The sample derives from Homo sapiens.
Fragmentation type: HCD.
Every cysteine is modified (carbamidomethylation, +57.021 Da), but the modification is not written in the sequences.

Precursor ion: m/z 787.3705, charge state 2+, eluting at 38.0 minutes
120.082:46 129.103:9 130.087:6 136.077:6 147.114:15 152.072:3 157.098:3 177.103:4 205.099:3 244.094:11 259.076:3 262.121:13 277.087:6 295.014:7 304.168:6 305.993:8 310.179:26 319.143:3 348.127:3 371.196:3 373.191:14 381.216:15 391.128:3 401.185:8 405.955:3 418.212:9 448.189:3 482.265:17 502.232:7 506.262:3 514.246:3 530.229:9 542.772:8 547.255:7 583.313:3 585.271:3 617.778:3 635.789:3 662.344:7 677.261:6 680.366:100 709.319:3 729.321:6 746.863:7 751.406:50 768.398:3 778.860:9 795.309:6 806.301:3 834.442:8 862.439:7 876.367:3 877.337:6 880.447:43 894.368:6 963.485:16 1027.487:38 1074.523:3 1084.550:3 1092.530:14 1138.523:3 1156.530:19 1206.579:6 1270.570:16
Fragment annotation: 147.114 y1+ | 310.179 y2+ | 381.216 y3+ | 482.265 y4+ | 583.313 y5+ | 680.366 y6+ | 751.406 y7+ | 880.447 y8+ | 1027.487 y9+ | 514.246 y9++ | 1156.530 y10+ | 1270.570 y11+ | 635.789 y11++ | 709.319 y12++ | 157.098 b2+ | 304.168 b3+ | 418.212 b4+ | 547.255 b5+ | 894.368 b8+ | 130.087 y1-NH3+ | 862.439 y8-H2O+ | 963.485 y9-CH4SO+ | 1092.530 y10-CH4SO+ | 1138.523 y10-H2O+ | 1206.579 y11-CH4SO+ | 729.321 y13-NH3++ | 401.185 b4-NH3+ | 530.229 b5-NH3+ | 677.261 b6-NH3+ | 876.367 b8-H2O+ | 129.103 a2+ | 778.860 p-NH3++ | 177.103 int GF-CO | 205.099 int GF | 244.094 int NE | 259.076 int EM(+15.99)-H2O | 262.121 int FN | 277.087 int EM(+15.99) | 319.143 int GFN | 348.127 int M(+15.99)EA | 371.196 int APTT | 391.128 int NEM(+15.99) | 448.189 int GFNE | 120.082 imm(F) | 136.077 imm(Y)
Sequence: VGFNEM(+15.99)EAPTTAYK 0.99
Theoretical neutral mass: 1572.7130 Da
Explained intensity: 85%
Backbone bonds with an ion: 12 of 13
Taxon: Homo sapiens
Order taken from the database: V1-G2